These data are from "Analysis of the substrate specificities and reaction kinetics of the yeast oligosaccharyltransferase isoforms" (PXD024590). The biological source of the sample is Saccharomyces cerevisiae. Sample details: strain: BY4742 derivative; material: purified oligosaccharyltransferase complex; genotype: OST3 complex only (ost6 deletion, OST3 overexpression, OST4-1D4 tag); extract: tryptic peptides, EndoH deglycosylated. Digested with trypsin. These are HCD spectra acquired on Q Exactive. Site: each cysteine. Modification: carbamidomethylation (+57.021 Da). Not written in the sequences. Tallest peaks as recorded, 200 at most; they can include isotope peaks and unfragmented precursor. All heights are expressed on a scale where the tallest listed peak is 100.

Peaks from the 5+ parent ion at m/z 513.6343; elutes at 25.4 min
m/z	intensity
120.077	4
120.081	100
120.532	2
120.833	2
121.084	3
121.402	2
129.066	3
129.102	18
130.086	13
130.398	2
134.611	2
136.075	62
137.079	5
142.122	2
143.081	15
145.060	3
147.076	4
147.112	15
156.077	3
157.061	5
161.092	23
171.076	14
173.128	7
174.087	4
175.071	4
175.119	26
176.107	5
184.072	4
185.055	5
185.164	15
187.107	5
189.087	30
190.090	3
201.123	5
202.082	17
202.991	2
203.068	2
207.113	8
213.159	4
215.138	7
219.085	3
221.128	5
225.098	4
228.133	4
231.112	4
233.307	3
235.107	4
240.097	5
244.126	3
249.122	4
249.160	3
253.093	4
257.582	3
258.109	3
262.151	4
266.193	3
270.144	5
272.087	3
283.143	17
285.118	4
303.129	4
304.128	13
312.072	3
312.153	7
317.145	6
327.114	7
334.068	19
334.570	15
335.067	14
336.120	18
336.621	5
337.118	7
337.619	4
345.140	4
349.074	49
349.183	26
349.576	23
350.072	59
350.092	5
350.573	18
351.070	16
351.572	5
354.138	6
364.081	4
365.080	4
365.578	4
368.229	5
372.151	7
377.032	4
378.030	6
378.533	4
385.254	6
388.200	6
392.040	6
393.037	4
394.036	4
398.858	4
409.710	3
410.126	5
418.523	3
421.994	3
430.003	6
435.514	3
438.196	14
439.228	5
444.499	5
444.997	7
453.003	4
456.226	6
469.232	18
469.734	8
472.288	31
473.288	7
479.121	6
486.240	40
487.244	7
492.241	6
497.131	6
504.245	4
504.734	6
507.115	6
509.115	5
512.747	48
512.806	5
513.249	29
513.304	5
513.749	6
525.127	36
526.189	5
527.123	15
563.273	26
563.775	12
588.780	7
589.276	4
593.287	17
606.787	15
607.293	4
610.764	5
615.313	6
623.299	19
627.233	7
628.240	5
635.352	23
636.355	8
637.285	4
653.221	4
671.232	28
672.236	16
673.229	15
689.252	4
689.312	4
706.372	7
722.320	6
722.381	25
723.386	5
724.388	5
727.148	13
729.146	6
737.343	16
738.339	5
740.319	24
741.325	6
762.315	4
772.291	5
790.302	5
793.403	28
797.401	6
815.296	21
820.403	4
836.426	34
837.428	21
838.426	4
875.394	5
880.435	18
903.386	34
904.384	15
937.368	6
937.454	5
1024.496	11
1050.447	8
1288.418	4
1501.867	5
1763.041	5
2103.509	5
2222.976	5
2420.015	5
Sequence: LTDHSGEYFTSNSTSSLNHHSSR
Confidence: confident
Modifications: none
Chemical formula: C106H158N34O41
Error: +1.1 ppm
Source protein: Serine/threonine-protein phosphatase PP-Z1 (PPZ1, P26570)
Residues: 271-293
Precursor neutral mass: 2563.135 Da
Ion assignments: 120.081 [imm(F)] | 121.084 [imm(F) iso1] | 136.075 [imm(Y)] | 137.079 [imm(Y) iso1] | 175.119 [y1] | 215.138 [b2] | 235.107 [y4-17^2+] | 262.151 [y2] | 285.118 [TSN-18 internal] | 303.129 [TSN internal] | 312.153 [y5^2+] | 349.183 [y3] | 354.138 [TDH internal] | 469.232 [y8^2+] | 469.734 [y8^2+ iso1] | 486.240 [y4] | 487.244 [y4 iso1] | 563.273 [y10^2+] | 563.775 [y10^2+ iso1] | 606.787 [y11^2+] | 607.293 [y11^2+ iso1] | 610.764 [b11-18^2+] | 623.299 [y5] | 737.343 [y6] | 738.339 [y6 iso1] | 740.319 [b7] | 741.325 [b7 iso1] | 762.315 [b14-17^2+] | 903.386 [b8] | 904.384 [b8 iso1] | 937.454 [y8] | 1024.496 [y9] | 1050.447 [b9]